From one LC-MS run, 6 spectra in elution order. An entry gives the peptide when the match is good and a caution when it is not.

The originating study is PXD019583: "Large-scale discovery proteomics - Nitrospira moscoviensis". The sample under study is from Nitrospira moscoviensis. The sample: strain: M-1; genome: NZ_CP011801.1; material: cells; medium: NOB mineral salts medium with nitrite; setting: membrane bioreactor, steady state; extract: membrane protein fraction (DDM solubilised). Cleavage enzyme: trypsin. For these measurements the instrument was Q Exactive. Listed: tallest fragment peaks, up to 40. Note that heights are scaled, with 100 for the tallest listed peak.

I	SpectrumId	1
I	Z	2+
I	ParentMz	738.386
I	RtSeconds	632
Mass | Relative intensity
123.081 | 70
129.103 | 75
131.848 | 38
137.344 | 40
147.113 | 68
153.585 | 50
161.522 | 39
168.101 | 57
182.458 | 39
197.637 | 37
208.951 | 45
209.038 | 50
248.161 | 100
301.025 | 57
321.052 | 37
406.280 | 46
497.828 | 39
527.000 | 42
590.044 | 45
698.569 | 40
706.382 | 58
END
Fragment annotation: [(147.11, "y1 +K"), (248.16, "y2 +T"), (129.10, "y1-H2O")]
Leading candidate: KEAEAQRVEWTK with an M+1 precursor, very low

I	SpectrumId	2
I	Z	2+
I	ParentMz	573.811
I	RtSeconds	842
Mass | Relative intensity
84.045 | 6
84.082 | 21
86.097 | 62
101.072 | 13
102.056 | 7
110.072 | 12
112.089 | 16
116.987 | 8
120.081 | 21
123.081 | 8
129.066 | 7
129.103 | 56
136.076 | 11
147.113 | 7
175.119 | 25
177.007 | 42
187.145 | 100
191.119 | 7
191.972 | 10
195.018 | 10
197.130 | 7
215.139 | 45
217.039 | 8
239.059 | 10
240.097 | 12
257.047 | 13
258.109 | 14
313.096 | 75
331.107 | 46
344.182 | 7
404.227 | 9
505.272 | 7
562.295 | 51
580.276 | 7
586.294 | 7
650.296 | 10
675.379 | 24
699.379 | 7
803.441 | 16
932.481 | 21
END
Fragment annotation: [(175.12, "y1 +R"), (404.23, "y4 +GTA"), (505.27, "y5 +T"), (562.30, "y6 +G"), (675.38, "y7 +I"), (803.44, "y8 +Q"), (932.48, "y9 +E"), (215.14, "b2 +TL"), (344.18, "b3 +E"), (197.13, "b2-H2O"), (187.15, "a2"), (240.10, "internal-EQ-H2O"), (258.11, "internal-EQ"), (84.05, "imm(E-H2O)"), (86.10, "imm(L/I)"), (101.07, "imm(Q)"), (102.06, "imm(E)"), (112.09, "imm(R-NH3)")]
Leading candidate: TLEQIGTGTAR, very high
Modifications: none
Elemental formula: C47H83N15O18
Theoretical neutral mass: 1145.6041 Da

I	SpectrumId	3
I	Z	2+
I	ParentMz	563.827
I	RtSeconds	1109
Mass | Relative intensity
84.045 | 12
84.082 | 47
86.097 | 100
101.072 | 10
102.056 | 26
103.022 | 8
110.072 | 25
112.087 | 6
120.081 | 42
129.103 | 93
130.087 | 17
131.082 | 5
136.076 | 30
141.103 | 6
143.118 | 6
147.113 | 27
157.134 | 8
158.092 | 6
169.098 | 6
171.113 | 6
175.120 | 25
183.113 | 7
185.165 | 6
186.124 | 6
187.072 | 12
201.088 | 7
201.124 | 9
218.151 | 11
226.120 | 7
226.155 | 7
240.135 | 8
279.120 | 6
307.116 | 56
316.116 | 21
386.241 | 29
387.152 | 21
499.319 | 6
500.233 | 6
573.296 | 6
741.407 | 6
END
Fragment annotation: [(147.11, "y1 +K"), (218.15, "y2 +A"), (386.24, "y4 +PA"), (187.07, "b2 +(fo)-TG"), (316.12, "b3 +E"), (387.15, "b4 +A"), (500.23, "b5 +L"), (129.10, "y1-H2O"), (130.09, "y1-NH3"), (201.12, "y2-NH3"), (102.06, "a1"), (240.14, "internal-PAA"), (84.05, "imm(E-H2O)"), (84.08, "imm(K-NH3)"), (86.10, "imm(L/I)")]
Leading candidate: (fo)-TGEALKIPAAK, high
Modifications: formylation on the N-terminus
Elemental formula: C50H87N13O16
Theoretical neutral mass: 1125.6394 Da

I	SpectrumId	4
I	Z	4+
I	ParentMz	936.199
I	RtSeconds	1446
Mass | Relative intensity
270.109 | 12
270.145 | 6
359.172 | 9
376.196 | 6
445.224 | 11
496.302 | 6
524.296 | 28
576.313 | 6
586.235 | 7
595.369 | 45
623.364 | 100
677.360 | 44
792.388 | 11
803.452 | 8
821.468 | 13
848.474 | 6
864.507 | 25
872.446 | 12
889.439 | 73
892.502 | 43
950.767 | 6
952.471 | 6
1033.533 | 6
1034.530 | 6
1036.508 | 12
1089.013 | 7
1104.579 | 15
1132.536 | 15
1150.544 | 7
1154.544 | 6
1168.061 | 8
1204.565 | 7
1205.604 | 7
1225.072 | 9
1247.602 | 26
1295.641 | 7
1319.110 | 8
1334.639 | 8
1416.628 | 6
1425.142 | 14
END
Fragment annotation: [(376.20, "y3 +SNR"), (576.31, "y5 +SL"), (677.36, "y6 +T"), (792.39, "y7 +D"), (889.44, "y8 +P"), (445.22, "y8 2+"), (1036.51, "y9 +F"), (1150.54, "y10 +N"), (1247.60, "y11 +P"), (1334.64, "y12 +S"), (952.47, "y18 2+"), (1089.01, "y21 2+ +GSE"), (1132.54, "y22 2+ +S"), (1168.06, "y23 2+ +A"), (1225.07, "y24 2+ +N"), (1319.11, "y26 2+ +GM"), (1425.14, "y28 2+ +PD"), (524.30, "b6"), (623.36, "b7 +V"), (821.47, "b9 +PT"), (892.50, "b10 +A"), (1104.58, "b12 +PD"), (1154.54, "b25 2+"), (359.17, "y3-NH3"), (1416.63, "y28-NH3 2+"), (803.45, "b9-H2O"), (496.30, "a6"), (595.37, "a7"), (864.51, "a10"), (270.11, "internal-PDG"), (270.15, "internal-PTA"), (586.24, "internal-PDGMNA")]
Leading candidate: RAAPGAVPTAPDGMNASGSEGREAGVSPNFPDTSLSNR with an M+1 precursor, very high
Modifications: none
Elemental formula: C154H246N50O57S
Theoretical neutral mass: 3739.7609 Da

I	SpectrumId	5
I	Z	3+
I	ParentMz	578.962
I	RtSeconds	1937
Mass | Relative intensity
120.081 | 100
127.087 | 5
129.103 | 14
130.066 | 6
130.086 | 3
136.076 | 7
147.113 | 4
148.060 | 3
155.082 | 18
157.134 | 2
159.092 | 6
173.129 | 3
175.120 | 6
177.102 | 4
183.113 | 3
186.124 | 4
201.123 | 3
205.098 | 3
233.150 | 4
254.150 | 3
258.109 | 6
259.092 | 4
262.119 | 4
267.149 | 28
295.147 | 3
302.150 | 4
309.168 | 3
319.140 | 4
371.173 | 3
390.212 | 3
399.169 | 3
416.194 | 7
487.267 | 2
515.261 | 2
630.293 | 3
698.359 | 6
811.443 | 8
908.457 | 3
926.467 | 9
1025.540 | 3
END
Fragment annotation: [(233.15, "y2 +TL"), (698.36, "y6"), (811.44, "y7 +L"), (926.47, "y8 +D"), (1025.54, "y9 +V"), (295.15, "b2 +FF"), (908.46, "y8-H2O"), (267.15, "a2"), (127.09, "internal-PG-CO"), (155.08, "internal-PG"), (177.10, "internal-GF-CO"), (205.10, "internal-GF"), (262.12, "internal-FN"), (302.15, "internal-FPG"), (319.14, "internal-GFN"), (416.19, "internal-PGFN"), (515.26, "internal-PGFNV"), (630.29, "internal-PGFNVD"), (120.08, "imm(F)")]
Leading candidate: FFPGFNVDLGRDHTL, high
Modifications: none
Elemental formula: C81H115N21O22
Theoretical neutral mass: 1733.8526 Da

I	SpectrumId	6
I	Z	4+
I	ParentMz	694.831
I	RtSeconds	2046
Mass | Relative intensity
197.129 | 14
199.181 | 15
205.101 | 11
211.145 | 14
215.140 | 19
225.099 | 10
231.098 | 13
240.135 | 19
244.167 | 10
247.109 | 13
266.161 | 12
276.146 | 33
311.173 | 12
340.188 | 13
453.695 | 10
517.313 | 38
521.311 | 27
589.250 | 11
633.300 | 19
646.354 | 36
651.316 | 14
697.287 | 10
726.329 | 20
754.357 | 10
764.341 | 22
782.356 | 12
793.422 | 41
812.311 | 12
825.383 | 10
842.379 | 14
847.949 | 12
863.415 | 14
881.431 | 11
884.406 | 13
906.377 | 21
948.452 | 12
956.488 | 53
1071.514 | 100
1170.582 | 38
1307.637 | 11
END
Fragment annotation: [(517.31, "y4"), (646.35, "y5 +E"), (793.42, "y6 +F"), (956.49, "y7 +Y"), (1071.51, "y8 +D"), (1170.58, "y9 +V"), (1307.64, "y10 +H"), (884.41, "y14 2+"), (948.45, "y15 2+ +K"), (651.32, "b5"), (782.36, "b6 +M"), (881.43, "b7 +V"), (276.15, "b2-H2O"), (633.30, "b5-H2O"), (764.34, "b6-H2O"), (863.42, "b7-H2O"), (726.33, "b12-H2O 2+"), (266.16, "a2"), (754.36, "a6"), (231.10, "internal-ET")]
Leading candidate: (fo)-HKLEDMVKDSEEHVDYFETQLR, moderate; alternatively HK(fo)LEDMVKDSEEHVDYFETQLR, very low
The peaks do not settle the modification site.